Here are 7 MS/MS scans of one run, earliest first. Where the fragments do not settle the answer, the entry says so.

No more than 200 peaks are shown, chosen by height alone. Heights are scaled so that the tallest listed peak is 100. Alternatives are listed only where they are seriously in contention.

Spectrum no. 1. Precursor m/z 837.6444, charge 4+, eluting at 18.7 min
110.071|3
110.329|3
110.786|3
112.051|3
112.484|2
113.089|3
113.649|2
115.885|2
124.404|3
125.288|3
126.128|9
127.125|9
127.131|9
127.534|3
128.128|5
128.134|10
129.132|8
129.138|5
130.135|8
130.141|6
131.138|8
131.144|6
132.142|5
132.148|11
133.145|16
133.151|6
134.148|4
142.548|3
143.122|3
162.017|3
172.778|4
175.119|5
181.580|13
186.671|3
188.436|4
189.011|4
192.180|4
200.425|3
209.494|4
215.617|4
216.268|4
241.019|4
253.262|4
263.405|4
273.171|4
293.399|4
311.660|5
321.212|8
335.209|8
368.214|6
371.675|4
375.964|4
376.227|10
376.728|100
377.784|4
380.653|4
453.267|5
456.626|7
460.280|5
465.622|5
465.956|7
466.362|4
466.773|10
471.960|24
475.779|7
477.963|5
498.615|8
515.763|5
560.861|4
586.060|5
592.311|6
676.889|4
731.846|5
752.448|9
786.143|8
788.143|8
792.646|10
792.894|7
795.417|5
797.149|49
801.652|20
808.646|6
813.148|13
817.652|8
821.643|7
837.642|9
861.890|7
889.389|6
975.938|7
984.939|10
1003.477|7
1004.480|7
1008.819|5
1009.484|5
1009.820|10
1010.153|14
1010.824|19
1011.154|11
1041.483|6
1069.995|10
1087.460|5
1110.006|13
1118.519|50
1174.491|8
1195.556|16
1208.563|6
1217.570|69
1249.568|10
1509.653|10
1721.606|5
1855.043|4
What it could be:
- (tmtpro)-RAHT(ph)PTPGIYM(ox)GRPTHSGGGGGGGGGGGGGGGGR [0.60]
Assignments: 175.12 (y1); 1087.46 (y17); 1174.49 (y18); 1509.65 (y21); 861.89 (y23^2+); 1249.57 (y30^2+); 335.21 (b3^2+); 1217.57 (y30-64^2+); 752.45 (b4-98); 376.73 (b4-98^2+); 475.78 (b6-98^2+); 515.76 (b6-18^2+); 813.15 (prec-98^4+); 821.64 (prec-64^4+); 837.64 (prec^4+); 110.07 (imm H); 126.13 (tag reporter); 127.13 (tag reporter); 127.13 (tag reporter); 128.13 (tag reporter); 128.13 (tag reporter); 129.13 (tag reporter); 129.14 (tag reporter); 130.14 (tag reporter); 130.14 (tag reporter); 131.14 (tag reporter); 131.14 (tag reporter); 132.14 (tag reporter); 132.15 (tag reporter); 133.15 (tag reporter); 133.15 (tag reporter); 134.15 (tag reporter)

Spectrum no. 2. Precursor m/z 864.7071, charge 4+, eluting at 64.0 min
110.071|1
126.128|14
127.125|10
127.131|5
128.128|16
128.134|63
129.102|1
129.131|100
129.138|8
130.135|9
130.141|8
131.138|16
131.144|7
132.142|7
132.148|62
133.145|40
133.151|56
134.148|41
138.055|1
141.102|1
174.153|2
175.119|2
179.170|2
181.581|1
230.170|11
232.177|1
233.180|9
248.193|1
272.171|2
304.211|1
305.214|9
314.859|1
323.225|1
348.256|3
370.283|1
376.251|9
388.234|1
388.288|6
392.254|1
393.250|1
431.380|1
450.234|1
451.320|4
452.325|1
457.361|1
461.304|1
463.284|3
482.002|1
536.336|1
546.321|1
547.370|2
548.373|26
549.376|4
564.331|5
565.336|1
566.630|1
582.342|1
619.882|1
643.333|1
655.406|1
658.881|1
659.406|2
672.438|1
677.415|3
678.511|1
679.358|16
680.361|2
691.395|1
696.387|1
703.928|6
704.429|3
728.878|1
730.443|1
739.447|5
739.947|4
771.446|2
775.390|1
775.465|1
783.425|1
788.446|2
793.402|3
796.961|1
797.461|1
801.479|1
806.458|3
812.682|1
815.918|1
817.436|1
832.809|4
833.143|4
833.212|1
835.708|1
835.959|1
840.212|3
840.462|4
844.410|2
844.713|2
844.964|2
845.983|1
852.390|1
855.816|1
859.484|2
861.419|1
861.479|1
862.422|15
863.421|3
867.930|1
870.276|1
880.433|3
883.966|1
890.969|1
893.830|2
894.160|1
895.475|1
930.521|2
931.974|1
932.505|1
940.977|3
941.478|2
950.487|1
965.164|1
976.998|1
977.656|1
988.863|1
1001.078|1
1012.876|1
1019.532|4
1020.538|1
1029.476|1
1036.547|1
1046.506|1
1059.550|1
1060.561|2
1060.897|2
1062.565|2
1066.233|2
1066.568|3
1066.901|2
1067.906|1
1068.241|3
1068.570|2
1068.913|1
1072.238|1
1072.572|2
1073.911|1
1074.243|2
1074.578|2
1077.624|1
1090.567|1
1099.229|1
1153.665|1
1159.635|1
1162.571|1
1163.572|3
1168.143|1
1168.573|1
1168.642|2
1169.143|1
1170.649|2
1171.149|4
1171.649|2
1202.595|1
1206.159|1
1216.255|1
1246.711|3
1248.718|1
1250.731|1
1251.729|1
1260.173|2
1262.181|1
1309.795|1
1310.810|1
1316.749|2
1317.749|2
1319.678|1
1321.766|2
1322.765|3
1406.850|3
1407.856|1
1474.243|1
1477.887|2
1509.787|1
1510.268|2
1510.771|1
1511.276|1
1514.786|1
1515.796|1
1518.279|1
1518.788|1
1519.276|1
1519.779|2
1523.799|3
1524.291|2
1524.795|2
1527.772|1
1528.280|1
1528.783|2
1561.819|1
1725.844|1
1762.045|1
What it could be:
- (tmtpro)-ASTDNS(ph)PSSK(tmtpro)AEDAPAK(tmtpro)EEPK(tmtpro) [0.50]
- (tmtpro)-ASTDNSPS(ph)SK(tmtpro)AEDAPAK(tmtpro)EEPK(tmtpro) [0.30]
- (tmtpro)-ASTDNSPSS(ph)K(tmtpro)AEDAPAK(tmtpro)EEPK(tmtpro) [0.15]
Organism: Homo sapiens
Assignments (top candidate): 451.32 (y1); 548.37 (y2); 677.42 (y3); 806.46 (y4); 619.88 (y5^2+); 1309.80 (y6); 655.41 (y6^2+); 1406.85 (y7); 703.93 (y7^2+); 1477.89 (y8); 739.45 (y8^2+); 796.96 (y9^2+); 861.48 (y10^2+); 771.45 (y13^3+); 1248.72 (y15^2+); 832.81 (y15^3+); 376.25 (b1); 463.28 (b2); 564.33 (b3); 679.36 (b4); 793.40 (b5); 867.93 (b11^2+); 659.41 (y3-18); 788.45 (y4-18); 730.44 (y8-18^2+); 546.32 (b3-18); 775.39 (b5-18); 862.42 (b6-98); 1046.51 (b8-98); 783.43 (b10-98^2+); 940.98 (b13-98^2+); 348.26 (a1); 536.34 (a3); 840.21 (prec-98^4+); 672.44 (APAK(tmtpro) internal); 691.40 (K(tmtpro)EE internal); 704.43 (PSSK(tmtpro) internal); 775.47 (PSSK(tmtpro)A internal); 859.48 (PAK(tmtpro)EE internal); 305.21 (intact tag); 126.13 (tag reporter); 127.13 (tag reporter); 127.13 (tag reporter); 128.13 (tag reporter); 128.13 (tag reporter); 129.13 (tag reporter); 129.14 (tag reporter); 130.14 (tag reporter); 130.14 (tag reporter); 131.14 (tag reporter); 131.14 (tag reporter); 132.14 (tag reporter); 132.15 (tag reporter); 133.15 (tag reporter); 133.15 (tag reporter); 134.15 (tag reporter); 452.33 (y1 isotope); 549.38 (y2 isotope); 565.34 (b3 isotope); 680.36 (b4 isotope); 739.95 (y8^2+ isotope); 797.46 (y9^2+ isotope); 833.14 (y15^3+ isotope); 840.46 (prec-98^4+ isotope); 863.42 (b6-98 isotope); 941.48 (b13-98^2+ isotope); 1310.81 (y6 isotope); 1407.86 (y7 isotope)

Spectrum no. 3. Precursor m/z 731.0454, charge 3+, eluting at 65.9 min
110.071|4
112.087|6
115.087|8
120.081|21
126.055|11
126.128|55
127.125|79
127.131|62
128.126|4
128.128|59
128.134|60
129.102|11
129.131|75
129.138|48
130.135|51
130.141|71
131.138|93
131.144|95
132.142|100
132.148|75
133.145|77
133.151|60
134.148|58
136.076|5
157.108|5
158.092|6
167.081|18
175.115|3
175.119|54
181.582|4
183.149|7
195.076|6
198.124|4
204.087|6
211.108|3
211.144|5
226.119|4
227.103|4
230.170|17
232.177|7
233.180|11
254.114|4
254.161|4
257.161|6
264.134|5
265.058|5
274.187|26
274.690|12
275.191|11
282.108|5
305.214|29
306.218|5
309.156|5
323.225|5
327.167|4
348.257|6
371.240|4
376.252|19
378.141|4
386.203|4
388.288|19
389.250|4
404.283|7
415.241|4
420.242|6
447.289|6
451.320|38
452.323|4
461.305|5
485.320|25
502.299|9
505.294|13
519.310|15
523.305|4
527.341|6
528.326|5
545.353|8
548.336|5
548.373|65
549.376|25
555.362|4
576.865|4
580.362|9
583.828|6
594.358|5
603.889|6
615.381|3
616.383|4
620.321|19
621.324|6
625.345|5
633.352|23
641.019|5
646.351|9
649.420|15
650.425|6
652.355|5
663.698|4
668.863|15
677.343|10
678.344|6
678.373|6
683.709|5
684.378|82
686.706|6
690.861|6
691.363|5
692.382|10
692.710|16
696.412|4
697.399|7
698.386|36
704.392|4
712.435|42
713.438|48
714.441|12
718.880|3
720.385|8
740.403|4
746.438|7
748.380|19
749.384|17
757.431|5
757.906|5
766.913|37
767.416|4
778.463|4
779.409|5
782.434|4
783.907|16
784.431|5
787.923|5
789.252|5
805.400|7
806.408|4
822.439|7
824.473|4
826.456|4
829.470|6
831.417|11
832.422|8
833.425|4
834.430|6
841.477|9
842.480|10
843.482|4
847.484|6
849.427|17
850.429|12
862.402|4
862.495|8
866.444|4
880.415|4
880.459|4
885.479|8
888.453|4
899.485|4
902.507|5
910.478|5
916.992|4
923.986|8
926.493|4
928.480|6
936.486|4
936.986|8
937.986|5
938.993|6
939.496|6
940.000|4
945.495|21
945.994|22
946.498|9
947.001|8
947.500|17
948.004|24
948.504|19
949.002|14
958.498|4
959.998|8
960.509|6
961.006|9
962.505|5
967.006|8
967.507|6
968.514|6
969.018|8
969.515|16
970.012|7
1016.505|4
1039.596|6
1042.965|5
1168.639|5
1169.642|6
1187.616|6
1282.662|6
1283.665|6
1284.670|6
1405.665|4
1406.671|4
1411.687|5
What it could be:
- (tmtpro)-VDNLTYRTS(ph)PDTLRR [0.65]
- (tmtpro)-VDNLTYRT(ph)SPDTLRR [0.25]
- (tmtpro)-VDNLT(ph)YRTSPDTLRR [0.05]
Organism: Homo sapiens
Assignments (top candidate): 175.12 (y1); 545.35 (y4); 757.43 (y6); 404.28 (b1); 519.31 (b2); 633.35 (b3); 746.44 (b4); 847.48 (b5); 583.83 (b7^2+); 157.11 (y1-18); 158.09 (y1-17); 527.34 (y4-18); 528.33 (y4-17); 740.40 (y6-17); 826.46 (y7-98); 787.92 (y13-98^2+); 829.47 (b5-18); 625.35 (b8-18^2+); 668.86 (b9-98^2+); 698.39 (prec-98^3+); 112.09 (imm R-17); 136.08 (imm Y); 305.21 (intact tag); 126.13 (tag reporter); 127.13 (tag reporter); 127.13 (tag reporter); 128.13 (tag reporter); 128.13 (tag reporter); 128.13 (tag reporter); 129.13 (tag reporter); 129.14 (tag reporter); 130.14 (tag reporter); 130.14 (tag reporter); 131.14 (tag reporter); 131.14 (tag reporter); 132.14 (tag reporter); 132.15 (tag reporter); 133.15 (tag reporter); 133.15 (tag reporter); 134.15 (tag reporter); 306.22 (intact tag isotope)

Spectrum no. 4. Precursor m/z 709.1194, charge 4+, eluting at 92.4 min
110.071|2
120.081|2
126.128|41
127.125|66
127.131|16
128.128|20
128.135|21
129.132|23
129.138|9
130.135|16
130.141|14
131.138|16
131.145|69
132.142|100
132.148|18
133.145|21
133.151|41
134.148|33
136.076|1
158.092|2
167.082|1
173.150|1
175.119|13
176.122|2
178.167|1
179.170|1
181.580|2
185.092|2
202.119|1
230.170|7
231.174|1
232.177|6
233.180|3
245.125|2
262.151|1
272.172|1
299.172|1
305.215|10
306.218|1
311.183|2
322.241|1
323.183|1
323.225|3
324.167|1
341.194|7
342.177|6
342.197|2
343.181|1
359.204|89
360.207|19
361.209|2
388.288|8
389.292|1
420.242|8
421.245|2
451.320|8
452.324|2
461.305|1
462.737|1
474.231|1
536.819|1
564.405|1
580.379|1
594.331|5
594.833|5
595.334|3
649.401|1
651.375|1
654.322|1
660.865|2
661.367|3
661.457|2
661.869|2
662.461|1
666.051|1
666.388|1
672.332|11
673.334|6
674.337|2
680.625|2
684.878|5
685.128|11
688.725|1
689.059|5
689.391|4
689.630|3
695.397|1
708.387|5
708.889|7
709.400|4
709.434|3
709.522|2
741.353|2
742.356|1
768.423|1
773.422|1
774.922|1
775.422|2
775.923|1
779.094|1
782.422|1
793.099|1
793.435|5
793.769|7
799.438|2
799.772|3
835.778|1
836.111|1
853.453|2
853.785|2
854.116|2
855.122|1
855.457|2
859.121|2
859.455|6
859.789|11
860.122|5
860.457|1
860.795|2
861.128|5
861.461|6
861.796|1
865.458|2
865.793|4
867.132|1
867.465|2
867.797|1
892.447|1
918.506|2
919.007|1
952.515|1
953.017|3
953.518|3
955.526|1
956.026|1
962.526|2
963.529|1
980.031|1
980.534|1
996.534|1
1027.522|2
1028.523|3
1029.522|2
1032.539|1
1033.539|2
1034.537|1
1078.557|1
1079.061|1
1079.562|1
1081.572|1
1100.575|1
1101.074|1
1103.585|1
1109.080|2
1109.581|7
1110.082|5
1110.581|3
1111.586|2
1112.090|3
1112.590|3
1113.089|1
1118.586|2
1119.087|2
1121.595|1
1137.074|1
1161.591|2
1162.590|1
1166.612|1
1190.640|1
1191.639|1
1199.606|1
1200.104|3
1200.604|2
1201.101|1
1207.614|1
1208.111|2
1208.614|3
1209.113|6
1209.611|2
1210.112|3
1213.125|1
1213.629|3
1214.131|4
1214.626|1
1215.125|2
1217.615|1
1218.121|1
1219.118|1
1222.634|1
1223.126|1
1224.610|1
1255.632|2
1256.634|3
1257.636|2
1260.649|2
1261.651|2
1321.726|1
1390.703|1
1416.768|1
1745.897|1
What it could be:
- (tmtpro)-DGK(tmtpro)YDLDFK(tmtpro)S(ph)PTDPSR [0.99]
Modified residues: a TMTpro tag on the N-terminus, a TMTpro tag on K3, a TMTpro tag on K9 and phosphorylation on S10
Matched intensity: 70%
Organism: Homo sapiens
Assignments: 175.12 (y1); 262.15 (y2); 359.20 (y3); 474.23 (y4); 672.33 (y6); 1207.61 (y15^2+); 420.24 (b1); 536.82 (b4^2+); 594.33 (b5^2+); 1081.57 (b10^2+); 158.09 (y1-17); 245.13 (y2-17); 341.19 (y3-18); 342.18 (y3-17); 654.32 (y6-18); 741.35 (y7-98); 660.87 (y9-98^2+); 774.92 (y11-98^2+); 1121.60 (b11-17^2+); 167.08 (PS-18 internal); 185.09 (PS internal); 580.38 (FK(tmtpro) internal); 768.42 (GK(tmtpro)YD internal); 120.08 (imm F); 136.08 (imm Y); 305.22 (intact tag); 126.13 (tag reporter); 127.13 (tag reporter); 127.13 (tag reporter); 128.13 (tag reporter); 128.14 (tag reporter); 129.13 (tag reporter); 129.14 (tag reporter); 130.14 (tag reporter); 130.14 (tag reporter); 131.14 (tag reporter); 131.15 (tag reporter); 132.14 (tag reporter); 132.15 (tag reporter); 133.15 (tag reporter); 133.15 (tag reporter); 134.15 (tag reporter); 176.12 (y1 isotope); 306.22 (intact tag isotope); 342.20 (y3-18 isotope); 343.18 (y3-17 isotope); 360.21 (y3 isotope); 361.21 (y3 2nd isotope); 421.25 (b1 isotope); 594.83 (b5^2+ isotope); 595.33 (b5^2+ 2nd isotope); 661.37 (y9-98^2+ isotope); 661.87 (y9-98^2+ 2nd isotope); 673.33 (y6 isotope); 674.34 (y6 2nd isotope); 742.36 (y7-98 isotope); 1208.11 (y15^2+ isotope); 1208.61 (y15^2+ 2nd isotope); 1209.11 (y15^2+ 3rd isotope)

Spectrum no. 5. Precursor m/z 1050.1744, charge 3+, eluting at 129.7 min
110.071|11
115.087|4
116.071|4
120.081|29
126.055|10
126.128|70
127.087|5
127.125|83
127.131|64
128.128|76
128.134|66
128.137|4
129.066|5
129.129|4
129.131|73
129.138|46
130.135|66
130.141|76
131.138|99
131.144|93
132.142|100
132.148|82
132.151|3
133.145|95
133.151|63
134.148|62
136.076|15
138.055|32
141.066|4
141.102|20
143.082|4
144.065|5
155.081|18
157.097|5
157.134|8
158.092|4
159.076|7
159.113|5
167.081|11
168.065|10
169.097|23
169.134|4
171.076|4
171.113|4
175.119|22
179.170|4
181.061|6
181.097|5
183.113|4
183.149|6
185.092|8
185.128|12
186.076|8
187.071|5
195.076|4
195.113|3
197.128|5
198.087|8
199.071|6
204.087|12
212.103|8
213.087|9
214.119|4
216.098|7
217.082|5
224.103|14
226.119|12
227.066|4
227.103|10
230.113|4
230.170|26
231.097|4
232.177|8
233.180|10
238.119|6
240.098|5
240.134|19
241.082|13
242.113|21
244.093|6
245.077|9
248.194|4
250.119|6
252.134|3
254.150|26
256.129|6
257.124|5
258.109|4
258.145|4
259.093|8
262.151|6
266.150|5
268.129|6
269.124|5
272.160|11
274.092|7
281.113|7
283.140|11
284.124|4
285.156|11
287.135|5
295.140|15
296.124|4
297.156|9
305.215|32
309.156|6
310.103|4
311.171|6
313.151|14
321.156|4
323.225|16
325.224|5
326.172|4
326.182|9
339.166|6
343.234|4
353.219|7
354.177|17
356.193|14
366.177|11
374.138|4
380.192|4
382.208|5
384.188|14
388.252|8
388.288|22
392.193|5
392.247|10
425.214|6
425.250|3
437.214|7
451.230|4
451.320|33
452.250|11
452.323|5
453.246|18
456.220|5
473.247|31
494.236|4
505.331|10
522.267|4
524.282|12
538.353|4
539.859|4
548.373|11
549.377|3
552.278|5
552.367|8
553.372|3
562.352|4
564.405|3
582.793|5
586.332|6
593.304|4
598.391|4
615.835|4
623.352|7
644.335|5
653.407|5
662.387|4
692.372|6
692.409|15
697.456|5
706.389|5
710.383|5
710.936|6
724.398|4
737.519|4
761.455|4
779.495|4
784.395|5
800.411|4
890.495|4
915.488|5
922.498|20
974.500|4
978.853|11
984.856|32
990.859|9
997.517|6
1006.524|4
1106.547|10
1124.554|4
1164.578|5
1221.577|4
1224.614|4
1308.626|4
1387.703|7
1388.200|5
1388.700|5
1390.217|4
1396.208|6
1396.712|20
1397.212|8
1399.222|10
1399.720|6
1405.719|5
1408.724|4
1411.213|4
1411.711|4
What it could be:
- (tmtpro)-SLPELDRDK(tmtpro)S(ph)DS(ph)DTEGLLFSR [0.90]
Modified residues: a TMTpro tag on the N-terminus, a TMTpro tag on K9, phosphorylation on S10 and phosphorylation on S12
Matched intensity: 52%
Organism: Homo sapiens
Assignments: 175.12 (y1); 262.15 (y2); 692.41 (y6); 922.50 (y8); 392.25 (b1); 505.33 (b2); 615.84 (b8^2+); 915.49 (b10^2+); 158.09 (y1-17); 392.19 (y3-17); 1106.55 (y10-98); 1221.58 (y11-98); 120.08 (imm F); 305.22 (intact tag); 126.13 (tag reporter); 127.13 (tag reporter); 127.13 (tag reporter); 128.13 (tag reporter); 128.13 (tag reporter); 128.14 (tag reporter); 129.13 (tag reporter); 129.13 (tag reporter); 129.14 (tag reporter); 130.14 (tag reporter); 130.14 (tag reporter); 131.14 (tag reporter); 131.14 (tag reporter); 132.14 (tag reporter); 132.15 (tag reporter); 132.15 (tag reporter); 133.15 (tag reporter); 133.15 (tag reporter); 134.15 (tag reporter)

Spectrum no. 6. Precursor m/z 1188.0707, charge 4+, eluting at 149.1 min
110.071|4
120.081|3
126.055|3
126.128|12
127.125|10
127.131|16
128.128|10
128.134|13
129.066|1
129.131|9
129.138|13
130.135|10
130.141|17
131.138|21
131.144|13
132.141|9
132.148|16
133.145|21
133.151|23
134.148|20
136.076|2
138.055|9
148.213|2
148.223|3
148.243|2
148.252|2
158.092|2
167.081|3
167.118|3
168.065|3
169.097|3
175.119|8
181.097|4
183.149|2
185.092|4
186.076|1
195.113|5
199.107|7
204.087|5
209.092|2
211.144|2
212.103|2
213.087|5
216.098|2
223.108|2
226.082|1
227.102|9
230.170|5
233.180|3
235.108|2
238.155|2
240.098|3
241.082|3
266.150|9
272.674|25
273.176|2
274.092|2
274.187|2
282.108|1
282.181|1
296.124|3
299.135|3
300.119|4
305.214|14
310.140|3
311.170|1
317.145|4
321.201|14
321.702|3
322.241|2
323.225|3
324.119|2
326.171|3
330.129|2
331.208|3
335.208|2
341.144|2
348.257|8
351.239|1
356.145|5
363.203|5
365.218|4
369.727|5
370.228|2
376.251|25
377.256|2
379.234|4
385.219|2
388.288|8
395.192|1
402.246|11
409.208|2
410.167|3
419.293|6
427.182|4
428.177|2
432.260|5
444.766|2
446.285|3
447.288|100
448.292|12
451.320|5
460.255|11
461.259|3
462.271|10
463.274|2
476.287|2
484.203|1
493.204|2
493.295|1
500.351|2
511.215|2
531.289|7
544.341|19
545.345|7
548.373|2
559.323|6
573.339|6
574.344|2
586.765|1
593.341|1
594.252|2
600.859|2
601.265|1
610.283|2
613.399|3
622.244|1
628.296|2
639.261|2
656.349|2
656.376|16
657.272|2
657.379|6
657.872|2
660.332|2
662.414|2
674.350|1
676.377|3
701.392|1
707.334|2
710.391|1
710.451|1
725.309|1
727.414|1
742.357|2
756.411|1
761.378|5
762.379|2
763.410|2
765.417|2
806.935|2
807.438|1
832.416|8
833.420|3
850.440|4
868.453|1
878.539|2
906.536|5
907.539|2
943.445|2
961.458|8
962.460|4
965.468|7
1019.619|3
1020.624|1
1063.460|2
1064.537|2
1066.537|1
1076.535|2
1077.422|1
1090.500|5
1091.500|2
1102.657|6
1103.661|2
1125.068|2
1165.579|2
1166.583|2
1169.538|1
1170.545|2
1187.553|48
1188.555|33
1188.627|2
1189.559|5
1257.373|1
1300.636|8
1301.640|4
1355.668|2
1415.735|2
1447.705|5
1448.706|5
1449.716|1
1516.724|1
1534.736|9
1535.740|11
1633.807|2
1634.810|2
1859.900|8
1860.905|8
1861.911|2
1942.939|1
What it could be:
- (tmtpro)-AAPPPPALT(ph)PDSQTVDSSC(cam)K(tmtpro)T(ph)PEVSFLPEEATEEAGVR [0.40]
- (tmtpro)-AAPPPPALT(ph)PDSQTVDS(ph)SC(cam)K(tmtpro)TPEVSFLPEEATEEAGVR [0.15]
- (tmtpro)-AAPPPPALT(ph)PDSQTVDSS(ph)C(cam)K(tmtpro)TPEVSFLPEEATEEAGVR [0.15]
- (tmtpro)-AAPPPPALT(ph)PDS(ph)QTVDSSC(cam)K(tmtpro)TPEVSFLPEEATEEAGVR [0.10]
Assignments (top candidate): 175.12 (y1); 274.19 (y2); 331.21 (y3); 402.25 (y4); 531.29 (y5); 266.15 (y5^2+); 660.33 (y6); 761.38 (y7); 832.42 (y8); 961.46 (y9); 1090.50 (y10); 1300.64 (y12); 1447.71 (y13); 1534.74 (y14); 1633.81 (y15); 1859.90 (y17); 376.25 (b1); 447.29 (b2); 544.34 (b3); 906.54 (b7); 1019.62 (b8); 1942.94 (b16); 158.09 (y1-17); 385.22 (y4-17); 943.45 (y9-18); 1169.54 (y11-18); 1516.72 (y14-18); 1102.66 (b9-98); 348.26 (a1); 419.29 (a2); 878.54 (a7); 129.07 (AG internal); 167.12 (PP-28 internal); 169.10 (AP internal); 183.15 (LP-28 internal); 185.09 (PD-28 internal); 195.11 (PP internal); 199.11 (PE-28 internal); 209.09 (PE-18 internal); 211.14 (LP internal); 213.09 (PD internal); 216.10 (SQ internal); 227.10 (PE internal); 235.11 (SF internal); 282.11 (PDS-18 internal); 282.18 (PAL internal); 299.14 (SQT-18 internal); 300.12 (PDS internal); 317.15 (SQT internal); 326.17 (PEV internal); 330.13 (EEA internal); 356.15 (PEE internal); 363.20 (APPP internal); 379.23 (PPAL internal); 427.18 (PEEA internal); 428.18 (PDSQ internal); 460.26 (PPPPA internal); 476.29 (PPPAL internal); 573.34 (PPPPAL internal); 593.34 (C(cam)K(tmtpro) internal); 628.30 (PDSQTV internal); 657.27 (PEEATE internal); 120.08 (imm F); 305.21 (intact tag); 126.13 (tag reporter); 127.13 (tag reporter); 127.13 (tag reporter); 128.13 (tag reporter); 128.13 (tag reporter); 129.13 (tag reporter); 129.14 (tag reporter); 130.14 (tag reporter); 130.14 (tag reporter); 131.14 (tag reporter); 131.14 (tag reporter); 132.14 (tag reporter); 132.15 (tag reporter); 133.15 (tag reporter); 133.15 (tag reporter); 134.15 (tag reporter); 377.26 (b1 isotope); 448.29 (b2 isotope); 461.26 (PPPPA internal isotope); 545.35 (b3 isotope); 574.34 (PPPPAL internal isotope); 762.38 (y7 isotope); 833.42 (y8 isotope); 907.54 (b7 isotope); 962.46 (y9 isotope); 1020.62 (b8 isotope); 1091.50 (y10 isotope); 1103.66 (b9-98 isotope); 1301.64 (y12 isotope); 1448.71 (y13 isotope); 1449.72 (y13 2nd isotope); 1535.74 (y14 isotope); 1634.81 (y15 isotope); 1860.91 (y17 isotope); 1861.91 (y17 2nd isotope)

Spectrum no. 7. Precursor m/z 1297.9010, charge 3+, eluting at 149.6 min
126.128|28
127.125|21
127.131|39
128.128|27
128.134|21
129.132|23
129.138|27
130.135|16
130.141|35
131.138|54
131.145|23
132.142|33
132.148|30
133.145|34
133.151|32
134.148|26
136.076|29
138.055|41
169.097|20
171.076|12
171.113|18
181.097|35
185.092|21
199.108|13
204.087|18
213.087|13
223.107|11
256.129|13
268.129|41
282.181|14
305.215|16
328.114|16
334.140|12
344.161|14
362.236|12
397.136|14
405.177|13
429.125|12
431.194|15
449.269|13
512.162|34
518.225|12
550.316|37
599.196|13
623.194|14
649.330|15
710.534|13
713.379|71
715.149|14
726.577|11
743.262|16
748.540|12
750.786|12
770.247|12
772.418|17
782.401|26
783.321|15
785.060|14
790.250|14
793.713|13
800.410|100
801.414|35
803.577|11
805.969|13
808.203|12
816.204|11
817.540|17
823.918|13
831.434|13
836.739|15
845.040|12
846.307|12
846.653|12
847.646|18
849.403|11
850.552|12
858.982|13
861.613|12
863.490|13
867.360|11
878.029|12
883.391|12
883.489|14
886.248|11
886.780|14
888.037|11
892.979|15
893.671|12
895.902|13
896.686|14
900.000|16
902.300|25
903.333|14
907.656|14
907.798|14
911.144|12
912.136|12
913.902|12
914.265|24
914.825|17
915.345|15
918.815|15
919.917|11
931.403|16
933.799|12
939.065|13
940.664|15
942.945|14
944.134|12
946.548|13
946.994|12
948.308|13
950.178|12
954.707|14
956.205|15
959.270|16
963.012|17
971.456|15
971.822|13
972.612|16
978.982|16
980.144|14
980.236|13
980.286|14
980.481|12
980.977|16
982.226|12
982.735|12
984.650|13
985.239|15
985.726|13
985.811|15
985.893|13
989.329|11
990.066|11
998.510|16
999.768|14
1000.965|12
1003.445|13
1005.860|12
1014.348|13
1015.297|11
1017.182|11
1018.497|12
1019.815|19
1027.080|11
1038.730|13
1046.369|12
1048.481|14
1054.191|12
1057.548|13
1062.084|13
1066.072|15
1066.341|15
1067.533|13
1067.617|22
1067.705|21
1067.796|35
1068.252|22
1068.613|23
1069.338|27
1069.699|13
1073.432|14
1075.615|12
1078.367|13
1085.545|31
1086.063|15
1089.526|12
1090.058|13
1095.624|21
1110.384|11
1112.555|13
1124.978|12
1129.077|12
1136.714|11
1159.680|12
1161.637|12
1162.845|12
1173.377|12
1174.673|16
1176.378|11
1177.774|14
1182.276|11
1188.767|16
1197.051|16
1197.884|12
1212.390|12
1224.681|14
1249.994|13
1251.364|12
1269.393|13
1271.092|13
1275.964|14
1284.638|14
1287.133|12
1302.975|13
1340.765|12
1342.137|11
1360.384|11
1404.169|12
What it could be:
- (tmtpro)-GSTYSPTSPGYSPTSPTYSLTSPAISPDDS(ph)DEEN [0.15]
- (tmtpro)-GSTYSPTSPGYSPTSPTYSLTSPAIS(ph)PDDSDEEN [0.15]
- (tmtpro)-GSTYSPTSPGYS(ph)PTSPTYSLTSPAISPDDSDEEN [0.05]
- (tmtpro)-GSTYSPTSPGYSPTSPTYSLTS(ph)PAISPDDSDEEN [0.05]
Assignments (top candidate): 362.24 (b1); 449.27 (b2); 550.32 (b3); 713.38 (b4); 800.41 (b5); 998.51 (b7); 1085.55 (b8); 902.30 (y8-98); 989.33 (y9-98); 782.40 (b5-18); 1067.53 (b8-18); 772.42 (a5); 1057.55 (a8); 136.08 (imm Y); 305.22 (intact tag); 126.13 (tag reporter); 127.13 (tag reporter); 127.13 (tag reporter); 128.13 (tag reporter); 128.13 (tag reporter); 129.13 (tag reporter); 129.14 (tag reporter); 130.14 (tag reporter); 130.14 (tag reporter); 131.14 (tag reporter); 131.15 (tag reporter); 132.14 (tag reporter); 132.15 (tag reporter); 133.15 (tag reporter); 133.15 (tag reporter); 134.15 (tag reporter); 801.41 (b5 isotope)

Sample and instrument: organism=Homo sapiens. Sample conditions: material: cortical organoids. Proteins were cut into peptides with trypsin. Fragmentation by HCD; spectra measured on Orbitrap Fusion Lumos.